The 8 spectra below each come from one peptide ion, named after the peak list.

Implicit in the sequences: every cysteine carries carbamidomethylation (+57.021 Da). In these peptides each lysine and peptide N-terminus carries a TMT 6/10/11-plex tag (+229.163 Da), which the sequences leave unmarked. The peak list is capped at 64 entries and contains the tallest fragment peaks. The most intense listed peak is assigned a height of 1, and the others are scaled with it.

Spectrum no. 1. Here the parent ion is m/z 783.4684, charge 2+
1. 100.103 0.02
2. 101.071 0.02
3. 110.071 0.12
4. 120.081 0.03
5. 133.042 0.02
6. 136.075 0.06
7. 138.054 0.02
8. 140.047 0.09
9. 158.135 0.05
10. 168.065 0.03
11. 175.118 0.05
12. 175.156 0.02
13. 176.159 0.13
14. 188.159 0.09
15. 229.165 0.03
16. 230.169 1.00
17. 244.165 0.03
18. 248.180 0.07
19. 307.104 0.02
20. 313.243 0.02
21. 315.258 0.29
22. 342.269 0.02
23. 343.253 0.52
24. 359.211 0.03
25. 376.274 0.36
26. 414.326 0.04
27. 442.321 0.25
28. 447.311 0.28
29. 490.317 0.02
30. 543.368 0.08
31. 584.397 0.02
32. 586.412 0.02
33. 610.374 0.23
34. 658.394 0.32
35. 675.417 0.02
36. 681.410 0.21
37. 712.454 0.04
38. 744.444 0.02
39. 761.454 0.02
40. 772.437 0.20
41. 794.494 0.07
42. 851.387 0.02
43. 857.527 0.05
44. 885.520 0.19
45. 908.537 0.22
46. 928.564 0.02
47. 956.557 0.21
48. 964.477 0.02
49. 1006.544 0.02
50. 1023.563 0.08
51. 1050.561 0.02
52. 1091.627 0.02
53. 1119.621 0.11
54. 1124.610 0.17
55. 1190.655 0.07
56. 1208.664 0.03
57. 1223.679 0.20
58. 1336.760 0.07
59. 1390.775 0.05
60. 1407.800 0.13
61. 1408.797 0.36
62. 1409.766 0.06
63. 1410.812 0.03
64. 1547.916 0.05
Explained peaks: y1 +K at 376.27; y2 +A at 447.31; y3 +Y at 610.37; y4 +A at 681.41; y5 +L at 794.49; y6 +N at 908.54; y7 +D at 1023.56; y8 +T at 1124.61; y9 +V at 1223.68; b1 +I at 343.25; b2 +V at 442.32; b3 +T at 543.37; b4 +D at 658.39; b5 +N at 772.44; b6 +L at 885.52; b7 +A at 956.56; b8 +Y at 1119.62; b9 +A at 1190.66; y7-NH3 at 1006.54; a1 at 315.26; a2 at 414.33; a5 at 744.44; a6 at 857.53; a7 at 928.56; a8 at 1091.63; imm(Y) at 136.08; cleaved tag at 230.17
Top hit: IVTDNLAYAK
Match probability: 0.99
Close rivals: none found
Mods: only the fixed ones; Molecular formula: C66[13C]8H122N14[15N]2O20; Backbone bonds with an ion: 9 of 9; From protein: Nucleolar protein 58 (NEMVEDRAFT_v1g238448, A7RI45); Taxon: Nematostella vectensis

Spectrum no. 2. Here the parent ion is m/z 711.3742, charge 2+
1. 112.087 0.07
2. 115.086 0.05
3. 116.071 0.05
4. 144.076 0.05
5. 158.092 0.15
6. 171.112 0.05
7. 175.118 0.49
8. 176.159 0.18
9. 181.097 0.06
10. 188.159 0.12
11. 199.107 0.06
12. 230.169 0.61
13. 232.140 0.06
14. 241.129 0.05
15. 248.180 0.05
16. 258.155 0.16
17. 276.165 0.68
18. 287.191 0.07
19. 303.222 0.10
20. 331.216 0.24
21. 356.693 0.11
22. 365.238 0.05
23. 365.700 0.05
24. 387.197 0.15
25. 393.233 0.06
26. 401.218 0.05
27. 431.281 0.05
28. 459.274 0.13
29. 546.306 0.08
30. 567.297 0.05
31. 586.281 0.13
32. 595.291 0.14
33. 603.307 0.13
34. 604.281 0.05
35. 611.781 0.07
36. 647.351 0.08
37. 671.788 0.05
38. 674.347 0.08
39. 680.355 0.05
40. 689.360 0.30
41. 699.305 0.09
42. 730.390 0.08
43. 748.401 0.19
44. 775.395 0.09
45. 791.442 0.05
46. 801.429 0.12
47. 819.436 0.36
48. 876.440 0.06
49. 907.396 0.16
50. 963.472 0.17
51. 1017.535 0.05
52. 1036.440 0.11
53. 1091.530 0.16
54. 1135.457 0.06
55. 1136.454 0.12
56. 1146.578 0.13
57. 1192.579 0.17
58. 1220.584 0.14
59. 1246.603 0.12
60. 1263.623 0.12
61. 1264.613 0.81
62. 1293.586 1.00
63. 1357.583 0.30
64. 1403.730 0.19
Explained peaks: y1 +R at 175.12; y2 +T at 276.17; y5 +PTE at 603.31; y6 +A at 674.35; y7 +T at 775.40; y8 +T at 876.44; y9 +S at 963.47; y10 +Q at 1091.53; b1 +T at 331.22; b2 +Q at 459.27; b3 +S at 546.31; b4 +T at 647.35; b5 +T at 748.40; b6 +A at 819.44; b8 +PT at 1017.54; b9 +E at 1146.58; y1-NH3 at 158.09; y2-H2O at 258.16; y3-H2O at 387.20; y5-NH3 at 586.28; b5-H2O at 730.39; b6-H2O at 801.43; a1 at 303.22; a2 at 431.28; a6 at 791.44; internal PT-CO at 171.11; internal PT-H2O at 181.10; internal PT at 199.11; imm(R-NH3) at 112.09; cleaved tag at 230.17
Top hit: TQSTTAPTETR
Match probability: 0.99
Close rivals: none found
Mods: only the fixed ones; Molecular formula: C55[13C]4H101N16[15N]O23; Backbone bonds with an ion: 9 of 10; From protein: Uncharacterized protein (NEMVEDRAFT_v1g211304, A7SF37); Taxon: Nematostella vectensis

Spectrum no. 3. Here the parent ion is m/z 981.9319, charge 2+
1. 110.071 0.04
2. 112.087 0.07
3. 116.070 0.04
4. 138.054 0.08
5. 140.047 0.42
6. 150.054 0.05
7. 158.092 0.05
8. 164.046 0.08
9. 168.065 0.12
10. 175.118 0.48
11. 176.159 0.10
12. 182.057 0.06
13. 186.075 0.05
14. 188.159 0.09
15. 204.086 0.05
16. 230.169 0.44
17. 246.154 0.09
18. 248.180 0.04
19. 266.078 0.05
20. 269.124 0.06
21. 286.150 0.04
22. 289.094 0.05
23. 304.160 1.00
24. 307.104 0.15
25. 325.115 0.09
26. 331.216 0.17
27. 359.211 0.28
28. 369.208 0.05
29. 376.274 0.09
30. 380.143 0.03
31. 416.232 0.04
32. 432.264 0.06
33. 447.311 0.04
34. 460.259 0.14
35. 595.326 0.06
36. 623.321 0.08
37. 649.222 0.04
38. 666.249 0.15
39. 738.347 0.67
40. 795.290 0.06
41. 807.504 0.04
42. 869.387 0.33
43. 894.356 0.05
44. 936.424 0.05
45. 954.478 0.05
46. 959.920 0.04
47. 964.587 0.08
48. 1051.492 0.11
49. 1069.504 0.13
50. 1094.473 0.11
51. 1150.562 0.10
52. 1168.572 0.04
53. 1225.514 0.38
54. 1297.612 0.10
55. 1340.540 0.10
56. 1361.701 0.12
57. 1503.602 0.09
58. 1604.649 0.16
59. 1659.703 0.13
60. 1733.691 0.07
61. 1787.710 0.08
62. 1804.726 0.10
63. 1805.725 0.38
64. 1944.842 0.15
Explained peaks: y1 +R at 175.12; y2 +E at 304.16; y5 +CSD at 666.25; y6 +E at 795.29; y7 +V at 894.36; y9 +IS at 1094.47; y10 +M at 1225.51; y11 +D at 1340.54; y12 +Y at 1503.60; y13 +T at 1604.65; b1 +E at 359.21; b2 +T at 460.26; b3 +Y at 623.32; b4 +D at 738.35; b5 +M at 869.39; b7 +IS at 1069.50; b8 +V at 1168.57; b9 +E at 1297.61; b12 +CSD at 1659.70; y1-NH3 at 158.09; y2-H2O at 286.15; y5-NH3 at 649.22; b7-H2O at 1051.49; b8-H2O at 1150.56; a1 at 331.22; a2 at 432.26; a3 at 595.33; internal TYD at 380.14; imm(R-NH3) at 112.09; cleaved tag at 230.17
Top hit: ETYDMISVECSDER
Match probability: 0.99
Close rivals: none found
Mods: only the fixed ones; Molecular formula: C77[13C]4H128N19[15N]O32S2; Backbone bonds with an ion: 10 of 13; From protein: Protein-tyrosine-phosphatase (NEMVEDRAFT_v1g246683, A7SQ18); Taxon: Nematostella vectensis

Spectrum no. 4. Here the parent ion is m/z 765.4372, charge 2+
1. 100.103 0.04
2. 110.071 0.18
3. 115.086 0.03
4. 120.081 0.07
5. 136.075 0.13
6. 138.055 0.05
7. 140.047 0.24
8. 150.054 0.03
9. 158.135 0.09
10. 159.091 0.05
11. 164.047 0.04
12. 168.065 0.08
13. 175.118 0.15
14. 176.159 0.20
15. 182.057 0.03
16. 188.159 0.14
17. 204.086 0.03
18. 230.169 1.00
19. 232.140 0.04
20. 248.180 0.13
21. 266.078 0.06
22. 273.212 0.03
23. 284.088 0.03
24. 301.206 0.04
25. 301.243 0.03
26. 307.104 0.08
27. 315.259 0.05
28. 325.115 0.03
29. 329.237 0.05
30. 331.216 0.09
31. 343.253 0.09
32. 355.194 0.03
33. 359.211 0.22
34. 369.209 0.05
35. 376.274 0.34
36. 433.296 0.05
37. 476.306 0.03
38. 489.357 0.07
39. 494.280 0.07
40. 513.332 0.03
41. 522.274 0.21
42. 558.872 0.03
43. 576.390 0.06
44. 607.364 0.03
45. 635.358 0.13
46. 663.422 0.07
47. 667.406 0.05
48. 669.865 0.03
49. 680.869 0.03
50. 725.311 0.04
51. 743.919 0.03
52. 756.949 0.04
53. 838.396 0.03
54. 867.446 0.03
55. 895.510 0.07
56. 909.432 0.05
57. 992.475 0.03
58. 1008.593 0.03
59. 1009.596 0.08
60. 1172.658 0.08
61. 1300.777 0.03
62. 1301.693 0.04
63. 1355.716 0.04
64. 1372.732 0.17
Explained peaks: y1 +K at 376.27; y2 +L at 489.36; y3 +S at 576.39; y4 +S at 663.42; y6 +MT at 895.51; y7 +I at 1008.59; b1 +E at 359.21; b2 +Y at 522.27; b3 +I at 635.36; b5 +MT at 867.45; a1 at 331.22; a2 at 494.28; a3 at 607.36; imm(Y) at 136.08; cleaved tag at 230.17
Top hit: EYIMTSSLK
Match probability: 0.99
Close rivals: none found
Mods: only the fixed ones; Molecular formula: C63[13C]8H118N12[15N]2O20S; Backbone bonds with an ion: 7 of 8; From protein: Uncharacterized protein (NEMVEDRAFT_v1g88221, A7RNI7); Taxon: Nematostella vectensis

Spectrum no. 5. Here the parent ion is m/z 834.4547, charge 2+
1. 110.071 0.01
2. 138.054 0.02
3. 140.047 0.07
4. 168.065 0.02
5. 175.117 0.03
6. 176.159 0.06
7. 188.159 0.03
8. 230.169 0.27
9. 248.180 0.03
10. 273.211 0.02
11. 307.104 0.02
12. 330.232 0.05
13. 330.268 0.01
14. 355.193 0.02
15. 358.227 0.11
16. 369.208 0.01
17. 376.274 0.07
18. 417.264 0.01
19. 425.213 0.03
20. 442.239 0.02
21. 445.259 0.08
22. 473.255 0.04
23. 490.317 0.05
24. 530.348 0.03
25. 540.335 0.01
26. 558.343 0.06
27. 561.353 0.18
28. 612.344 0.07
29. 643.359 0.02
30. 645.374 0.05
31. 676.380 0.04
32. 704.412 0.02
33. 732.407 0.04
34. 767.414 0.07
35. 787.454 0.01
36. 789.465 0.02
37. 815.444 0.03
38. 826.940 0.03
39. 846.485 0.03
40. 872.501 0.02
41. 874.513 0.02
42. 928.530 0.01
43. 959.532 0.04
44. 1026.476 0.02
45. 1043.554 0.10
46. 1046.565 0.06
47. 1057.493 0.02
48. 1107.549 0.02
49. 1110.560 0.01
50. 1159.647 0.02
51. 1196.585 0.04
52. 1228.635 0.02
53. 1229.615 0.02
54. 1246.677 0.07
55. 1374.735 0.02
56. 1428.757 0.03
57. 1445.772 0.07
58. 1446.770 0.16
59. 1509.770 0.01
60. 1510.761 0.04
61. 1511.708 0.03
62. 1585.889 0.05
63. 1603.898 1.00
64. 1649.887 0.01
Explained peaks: y1 +K at 376.27; y2 +N at 490.32; y3 +A at 561.35; y4 +D at 676.38; y5 +L at 789.47; y8 +SSM(+15.99) at 1110.56; b1 +Q at 358.23; b2 +S at 445.26; b3 +L at 558.34; b4 +S at 645.37; b5 +S at 732.41; b8 +M(+15.99)LD at 1107.55; y6-CH4SO at 872.50; y7-CH4SO at 959.53; y8-CH4SO at 1046.57; y9-CH4SO at 1159.65; y10-CH4SO at 1246.68; b3-H2O at 540.34; b6-CH4SO at 815.44; b7-CH4SO at 928.53; b8-CH4SO at 1043.55; b10-CH4SO at 1228.64; a1 at 330.23; a2 at 417.26; a3 at 530.35; a5 at 704.41; cleaved tag at 230.17
Top hit: QSLSSM(+15.99)LDANK
Match probability: 0.99
Close rivals: none found
Mods: oxidation on M6; Molecular formula: C64[13C]8H124N16[15N]2O24S; Backbone bonds with an ion: 10 of 10; From protein: Coatomer subunit beta (NEMVEDRAFT_v1g124098, A7SMS0); Taxon: Nematostella vectensis

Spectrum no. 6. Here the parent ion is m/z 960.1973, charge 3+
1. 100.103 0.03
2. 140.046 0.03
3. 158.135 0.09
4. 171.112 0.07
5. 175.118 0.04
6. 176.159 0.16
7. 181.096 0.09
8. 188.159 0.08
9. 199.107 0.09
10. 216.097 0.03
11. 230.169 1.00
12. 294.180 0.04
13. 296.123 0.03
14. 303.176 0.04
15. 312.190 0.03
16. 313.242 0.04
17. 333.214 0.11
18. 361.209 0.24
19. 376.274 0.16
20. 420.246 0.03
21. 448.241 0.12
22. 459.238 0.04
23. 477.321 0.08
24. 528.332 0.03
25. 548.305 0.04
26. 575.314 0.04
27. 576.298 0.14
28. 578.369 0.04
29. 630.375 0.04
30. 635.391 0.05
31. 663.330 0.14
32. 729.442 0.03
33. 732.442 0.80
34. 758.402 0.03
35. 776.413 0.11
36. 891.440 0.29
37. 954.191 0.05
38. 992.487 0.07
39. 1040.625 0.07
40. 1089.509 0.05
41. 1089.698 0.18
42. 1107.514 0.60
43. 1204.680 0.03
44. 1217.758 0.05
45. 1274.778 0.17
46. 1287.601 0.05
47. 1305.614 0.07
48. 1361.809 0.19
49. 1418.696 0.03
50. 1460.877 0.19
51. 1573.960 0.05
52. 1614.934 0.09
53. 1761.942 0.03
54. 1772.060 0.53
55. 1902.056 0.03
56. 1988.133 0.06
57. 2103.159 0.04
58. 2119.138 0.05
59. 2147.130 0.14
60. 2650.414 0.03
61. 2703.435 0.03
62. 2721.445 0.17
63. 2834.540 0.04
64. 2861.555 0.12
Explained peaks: y1 +K at 376.27; y2 +T at 477.32; y3 +T at 578.37; y4 +G at 635.39; y5 +P at 732.44; y6 +K at 1089.70; y7 +Q at 1217.76; y8 +G at 1274.78; y9 +S at 1361.81; y10 +V at 1460.88; y11 +I at 1573.96; y13 +PT at 1772.06; y15 +TD at 1988.13; y16 +D at 2103.16; b1 +M at 361.21; b2 +S at 448.24; b3 +Q at 576.30; b4 +S at 663.33; b5 +L at 776.41; b6 +D at 891.44; b7 +T at 992.49; b8 +D at 1107.51; b10 +PT at 1305.61; b11 +I at 1418.70; b16 at 2147.13; b5-H2O at 758.40; b8-H2O at 1089.51; b10-H2O at 1287.60; a1 at 333.21; a2 at 420.25; a3 at 548.31; a16 at 2119.14; parent-H2O³⁺ at 954.19; internal PT-CO at 171.11; internal PT-H2O at 181.10; internal PT at 199.11; internal SQ at 216.10; internal PTI-H2O at 294.18; internal PTI at 312.19; internal SGQK at 630.38; cleaved tag at 230.17
Top hit: MSQSLDTDPTIVSGQKPGTTK
Match probability: 0.99
Close rivals: none found
Mods: only the fixed ones; Molecular formula: C115[13C]12H215N28[15N]3O41S; Backbone bonds with an ion: 19 of 20; From protein: Ras-related protein Rab-3 (NEMVEDRAFT_v1g191466, A7SMW8); Taxon: Nematostella vectensis

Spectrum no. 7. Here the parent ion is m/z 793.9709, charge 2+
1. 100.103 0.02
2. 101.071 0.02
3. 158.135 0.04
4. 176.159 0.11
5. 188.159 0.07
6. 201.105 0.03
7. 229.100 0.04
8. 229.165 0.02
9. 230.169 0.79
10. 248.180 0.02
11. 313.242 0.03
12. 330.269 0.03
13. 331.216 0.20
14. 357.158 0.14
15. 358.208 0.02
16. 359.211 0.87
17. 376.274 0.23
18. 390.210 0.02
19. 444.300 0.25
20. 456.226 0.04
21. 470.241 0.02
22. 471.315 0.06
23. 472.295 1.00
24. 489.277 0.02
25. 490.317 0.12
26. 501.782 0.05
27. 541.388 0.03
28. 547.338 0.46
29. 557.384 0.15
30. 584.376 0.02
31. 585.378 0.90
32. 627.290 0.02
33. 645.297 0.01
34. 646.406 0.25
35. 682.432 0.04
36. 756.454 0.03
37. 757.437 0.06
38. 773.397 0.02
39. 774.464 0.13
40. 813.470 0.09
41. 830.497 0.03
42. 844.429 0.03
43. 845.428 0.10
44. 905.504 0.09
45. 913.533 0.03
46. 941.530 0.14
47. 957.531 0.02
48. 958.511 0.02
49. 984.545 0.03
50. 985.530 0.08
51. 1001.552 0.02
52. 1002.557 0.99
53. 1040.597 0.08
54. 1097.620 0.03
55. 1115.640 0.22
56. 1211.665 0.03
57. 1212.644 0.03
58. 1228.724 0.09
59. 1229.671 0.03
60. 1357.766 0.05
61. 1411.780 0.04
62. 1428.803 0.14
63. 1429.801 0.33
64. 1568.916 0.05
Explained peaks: y1 +K at 376.27; y2 +N at 490.32; y3 +G at 547.34; y4 +V at 646.41; y5 +Q at 774.46; y6 +M at 905.50; y7 +P at 1002.56; y7²⁺ at 501.78; y8 +L at 1115.64; y9 +I at 1228.72; b1 +E at 359.21; b2 +I at 472.30; b3 +L at 585.38; b4 +P at 682.43; b5 +M at 813.47; b6 +Q at 941.53; b7 +V at 1040.60; b8 +G at 1097.62; b9 +N at 1211.67; y5-NH3 at 757.44; y7-NH3 at 985.53; a1 at 331.22; a2 at 444.30; a3 at 557.38; a6 at 913.53; internal PM-CO at 201.11; internal PM at 229.10; internal PMQ at 357.16; internal PMQV at 456.23; internal LPMQ at 470.24; internal PMQVGN at 627.29; imm(Q) at 101.07; cleaved tag at 230.17
Top hit: EILPMQVGNK
Match probability: 0.99
Close rivals: none found
Mods: only the fixed ones; Molecular formula: C65[13C]8H125N15[15N]2O19S; Backbone bonds with an ion: 9 of 9; From protein: Cation-transporting P-type ATPase N-terminal domain-containing protein (NEMVEDRAFT_v1g166011, A7S3I0); Taxon: Nematostella vectensis

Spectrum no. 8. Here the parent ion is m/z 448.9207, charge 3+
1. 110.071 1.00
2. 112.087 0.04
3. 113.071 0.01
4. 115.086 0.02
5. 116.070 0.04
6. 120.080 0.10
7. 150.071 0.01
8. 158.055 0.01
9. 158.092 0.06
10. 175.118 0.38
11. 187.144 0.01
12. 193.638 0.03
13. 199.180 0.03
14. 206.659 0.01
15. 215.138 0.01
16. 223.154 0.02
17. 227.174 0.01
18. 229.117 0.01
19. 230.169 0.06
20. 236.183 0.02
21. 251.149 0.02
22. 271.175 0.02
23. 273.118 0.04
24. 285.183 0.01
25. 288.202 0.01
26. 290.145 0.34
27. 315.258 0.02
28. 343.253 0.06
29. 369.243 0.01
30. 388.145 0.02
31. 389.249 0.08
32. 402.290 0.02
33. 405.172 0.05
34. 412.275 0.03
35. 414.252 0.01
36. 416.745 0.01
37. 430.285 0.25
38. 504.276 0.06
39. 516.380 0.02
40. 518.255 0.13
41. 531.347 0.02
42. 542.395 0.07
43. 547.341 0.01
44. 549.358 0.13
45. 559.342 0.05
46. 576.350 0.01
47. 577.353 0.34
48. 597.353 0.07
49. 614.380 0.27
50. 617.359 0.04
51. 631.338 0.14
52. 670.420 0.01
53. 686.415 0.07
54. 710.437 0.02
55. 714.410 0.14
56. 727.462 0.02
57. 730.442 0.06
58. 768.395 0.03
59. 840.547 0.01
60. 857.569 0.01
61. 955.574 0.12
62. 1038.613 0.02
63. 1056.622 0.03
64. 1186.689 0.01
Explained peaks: y1 +R at 175.12; y2 +D at 290.15; y3 +D at 405.17; y4 +L at 518.26; y5 +L at 631.34; y6 +H at 768.40; b1 +L at 343.25; b2 +S at 430.29; b3 +F at 577.35; b4 +H at 714.41; b5²⁺ +L at 414.25; y1-NH3 at 158.09; y2-NH3 at 273.12; y3-NH3 at 388.15; b2-H2O at 412.28; b3-H2O at 559.34; a1 at 315.26; a2 at 402.29; a3 at 549.36; a4 at 686.42; internal LL-CO at 199.18; internal HL-CO at 223.15; internal LL at 227.17; internal LD at 229.12; internal HL at 251.15; imm(H) at 110.07; imm(R-NH3) at 112.09; imm(F) at 120.08; cleaved tag at 230.17
Top hit: LSFHLLDDR
Match probability: 0.99
Close rivals: none found
Mods: only the fixed ones; Molecular formula: C58[13C]4H98N15[15N]O17; Backbone bonds with an ion: 8 of 8; From protein: Nucleolar protein 6 (NEMVEDRAFT_v1g167381, A7S7H5); Taxon: Nematostella vectensis

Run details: The sample was prepared from Nematostella vectensis. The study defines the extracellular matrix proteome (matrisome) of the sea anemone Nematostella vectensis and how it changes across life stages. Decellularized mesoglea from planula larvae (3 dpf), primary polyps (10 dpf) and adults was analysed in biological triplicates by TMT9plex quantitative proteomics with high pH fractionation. Protease for the digest: trypsin. Data were collected on Q Exactive.